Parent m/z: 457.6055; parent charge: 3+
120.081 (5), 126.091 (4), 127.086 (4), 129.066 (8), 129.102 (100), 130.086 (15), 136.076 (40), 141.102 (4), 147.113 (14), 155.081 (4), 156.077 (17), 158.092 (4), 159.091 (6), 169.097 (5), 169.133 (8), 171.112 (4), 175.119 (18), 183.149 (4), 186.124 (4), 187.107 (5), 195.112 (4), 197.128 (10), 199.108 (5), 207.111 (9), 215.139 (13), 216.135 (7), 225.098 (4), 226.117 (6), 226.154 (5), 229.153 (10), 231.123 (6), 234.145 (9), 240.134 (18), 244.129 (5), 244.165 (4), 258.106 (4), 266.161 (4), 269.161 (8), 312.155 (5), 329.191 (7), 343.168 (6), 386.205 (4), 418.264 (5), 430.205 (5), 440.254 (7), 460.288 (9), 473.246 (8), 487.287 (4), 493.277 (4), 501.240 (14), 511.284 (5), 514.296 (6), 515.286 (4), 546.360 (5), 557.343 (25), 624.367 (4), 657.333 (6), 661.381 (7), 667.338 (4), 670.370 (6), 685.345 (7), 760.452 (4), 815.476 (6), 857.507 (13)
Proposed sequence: KGAEKPVDKALSK 0.99
PTMs: none
Molecular formula: C60H107N17O19
Mass error: +1.3 ppm
Share of listed intensity explained: 41%
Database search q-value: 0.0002
Ions assigned:
120.081  b3-H2O++
129.102  y1-H2O
130.086  y1-NH3
147.113  y1
169.097  b2-NH3
186.124  b2
216.135  y2-H2O
234.145  y2
240.134  b3-NH3
258.106  int. GAE
312.155  int. PVD
386.205  b4
418.264  y4
511.284  int. PVDKA
514.296  b5
546.360  y5
624.367  int. PVDKAL
661.381  y6
760.452  y7
857.507  y8

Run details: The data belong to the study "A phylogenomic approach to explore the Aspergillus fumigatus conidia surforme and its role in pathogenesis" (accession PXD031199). Experimental condition: material: conidial surface peptides (trypsin shaving); medium: potato dextrose agar. Protein digestion was performed with trypsin. What were the spectra measured on? Q Exactive HF.